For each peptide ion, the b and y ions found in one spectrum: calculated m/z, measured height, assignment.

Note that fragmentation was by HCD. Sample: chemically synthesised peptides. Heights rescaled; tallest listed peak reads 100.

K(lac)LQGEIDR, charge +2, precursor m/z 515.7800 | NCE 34
175.119	50	y1
290.146	7	y2
314.207	17	b2
359.180	1	y6++
403.230	13	y3
442.266	11	b3
532.273	5	y4
589.294	55	y5
628.330	2	b5
717.353	100	y6
830.437	46	y7

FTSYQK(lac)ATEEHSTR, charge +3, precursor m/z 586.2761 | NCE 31
175.119	57	y1
182.103	1	y3++
249.123	67	b2
250.632	10	y4++
276.167	13	y2
315.154	10	y5++
336.155	5	b3
363.199	45	y3
379.675	4	y6++
414.200	4	b6++
430.199	16	y7++
465.717	43	y8++
499.219	2	b4
500.258	50	y4
565.775	73	y9++
627.277	4	b5
629.300	41	y5
629.805	40	y10++
711.336	31	y11++
741.331	4	b12++
754.852	70	y12++
758.343	38	y6
805.376	21	y13++
827.393	2	b6
859.390	85	y7
898.430	1	b7
930.428	100	y8
999.478	1	b8
1130.544	59	y9
1257.563	1	b10
1258.602	8	y10
1421.666	1	y11

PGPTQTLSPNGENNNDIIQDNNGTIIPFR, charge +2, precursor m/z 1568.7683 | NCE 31
175.119	9	y1
252.134	4	b3
322.187	2	y2
353.182	5	b4
419.240	100	y3
481.241	32	b5
532.324	28	y4
582.288	7	b6
645.408	6	y5
695.372	16	b7
746.456	9	y6
782.404	28	b8
803.477	6	y7
808.426	2	y14++
917.520	9	y8
979.490	5	y17++
993.500	9	b10
1031.563	27	y9
1146.590	1	y10
1179.564	7	b12
1274.649	12	y11
1293.607	9	b13
1387.733	7	y12
1407.650	1	b14
1500.817	6	y13
1615.844	3	y14
1636.720	2	b16
1843.930	5	y16
1862.888	2	b18
1957.973	4	y17
1990.947	2	b19

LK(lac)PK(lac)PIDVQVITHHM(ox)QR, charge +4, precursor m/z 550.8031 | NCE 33
175.119	17	y1
242.115	11	y5+++
294.140	5	y4++
303.178	10	y2
306.192	30	b4++
314.207	91	b2
354.718	29	b5++
362.669	16	y5++
411.260	18	b3
413.193	24	y6++
450.213	12	y3
468.774	4	b7++
469.735	24	y7++
519.269	41	y8++
530.612	5	y13+++
583.298	34	y9++
587.272	29	y4
597.317	3	y14+++
611.376	100	b4
629.668	7	y15+++
632.833	25	y10++
633.345	21	b15+++
690.346	63	y11++
708.429	14	b5
724.331	26	y5
746.888	9	y12++
795.414	31	y13++
821.513	3	b6
825.378	41	y6
936.540	13	b7
938.463	30	y7
1035.609	2	b8
1037.531	14	y8
1165.589	5	y9

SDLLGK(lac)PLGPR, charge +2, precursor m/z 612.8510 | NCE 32
175.119	4	y1
203.066	15	b2
316.150	52	b3
329.193	8	y3
370.227	4	y6++
398.737	1	y7++
429.234	4	b4
442.277	6	y4
455.279	3	y8++
486.256	2	b5
511.821	1	y9++
539.330	64	y5
569.335	1	y10++
686.372	2	b6
739.446	11	y6
796.468	100	y7
896.509	1	b8
909.552	28	y8
953.530	1	b9
1022.636	5	y9

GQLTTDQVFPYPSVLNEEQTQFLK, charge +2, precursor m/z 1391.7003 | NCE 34
147.113	10	y1
186.087	80	b2
260.197	12	y2
299.171	28	b3
400.219	29	b4
407.265	16	y3
501.267	5	b5
535.324	15	y4
616.294	14	b6
636.372	25	y5
744.352	15	b7
764.430	19	y6
766.901	6	y13++
843.421	22	b8
893.473	37	y7
990.489	12	b9
1022.515	23	y8
1136.558	42	y9
1249.642	33	y10
1348.711	16	y11
1435.743	8	y12
1532.796	100	y13
1695.859	7	y14
1792.912	77	y15
1939.980	30	y16

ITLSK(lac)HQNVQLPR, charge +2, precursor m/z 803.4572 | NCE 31
175.119	33	y1
215.139	21	b2
272.172	86	y2
328.223	3	b3
385.256	30	y3
415.255	5	b4
496.275	39	y8++
513.314	30	y4
596.333	29	y9++
611.333	2	b10++
612.383	20	y5
615.371	5	b5
639.849	30	y10++
696.391	20	y11++
726.426	54	y6
746.915	20	y12++
752.430	15	b6
854.484	58	y7
880.489	8	b7
991.543	100	y8
994.532	11	b8
1093.600	8	b9
1191.659	12	y9
1221.659	6	b10
1278.691	25	y10
1334.743	20	b11
1391.775	14	y11

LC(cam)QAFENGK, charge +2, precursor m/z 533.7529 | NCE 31
147.113	78	y1
204.134	59	y2
224.114	4	y4++
274.122	83	b2
318.177	51	y3
402.181	20	b3
447.220	21	y4
473.218	6	b4
477.211	5	y8++
594.288	69	y5
665.325	100	y6
793.384	46	y7
953.415	66	y8

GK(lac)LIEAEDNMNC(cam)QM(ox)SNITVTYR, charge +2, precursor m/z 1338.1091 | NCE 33
175.119	28	y1
258.145	83	b2
338.182	27	y2
371.229	83	b3
439.230	71	y3
484.313	7	b4
538.298	23	y4
639.346	100	y5
752.430	14	y6
866.473	9	y7
953.505	25	y8
1042.505	6	b9
1100.541	13	y9

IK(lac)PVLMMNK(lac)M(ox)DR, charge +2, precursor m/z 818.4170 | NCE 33
175.119	15	y1
290.146	3	y2
314.207	47	b2
411.260	2	b3
437.181	3	y3
441.694	1	y6++
507.214	1	y7++
510.329	4	b4
563.756	2	y8++
623.413	1	b5
637.297	3	y4
661.817	12	y10++
751.340	11	y5
754.453	1	b6
761.875	4	y11++
882.381	22	y6
1013.421	32	y7
1126.505	39	y8
1225.574	10	y9
1322.627	100	y10